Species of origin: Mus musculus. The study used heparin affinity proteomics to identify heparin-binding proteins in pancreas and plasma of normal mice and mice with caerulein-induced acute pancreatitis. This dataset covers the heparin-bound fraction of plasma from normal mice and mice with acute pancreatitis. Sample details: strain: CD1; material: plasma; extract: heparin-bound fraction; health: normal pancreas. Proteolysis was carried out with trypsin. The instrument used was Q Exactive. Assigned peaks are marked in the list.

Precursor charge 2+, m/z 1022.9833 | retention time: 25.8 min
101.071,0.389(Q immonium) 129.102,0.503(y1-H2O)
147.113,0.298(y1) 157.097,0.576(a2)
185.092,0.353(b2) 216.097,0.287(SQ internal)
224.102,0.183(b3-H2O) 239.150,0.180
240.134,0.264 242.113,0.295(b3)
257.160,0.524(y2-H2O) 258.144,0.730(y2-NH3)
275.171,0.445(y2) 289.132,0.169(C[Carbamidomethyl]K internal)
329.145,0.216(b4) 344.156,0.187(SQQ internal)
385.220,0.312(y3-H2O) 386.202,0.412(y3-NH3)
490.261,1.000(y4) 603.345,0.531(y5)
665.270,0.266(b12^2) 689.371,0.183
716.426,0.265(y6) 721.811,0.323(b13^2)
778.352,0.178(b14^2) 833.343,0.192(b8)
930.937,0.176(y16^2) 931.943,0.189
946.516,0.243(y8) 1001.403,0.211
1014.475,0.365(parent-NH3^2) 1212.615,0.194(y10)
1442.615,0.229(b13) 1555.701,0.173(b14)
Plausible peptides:
* SPGSTC[Carbamidomethyl]KDHETELLSQQK (0.99)
Modified residues: carbamidomethylation on C6; Elemental formula: C83H137N25O33S; Calculated mass: 2043.9531 Da; Neutral mass: 2043.952 Da; Order not shown by the fragments: S1-P2, T5-D8, H9-E10, T11-E12, S15-Q16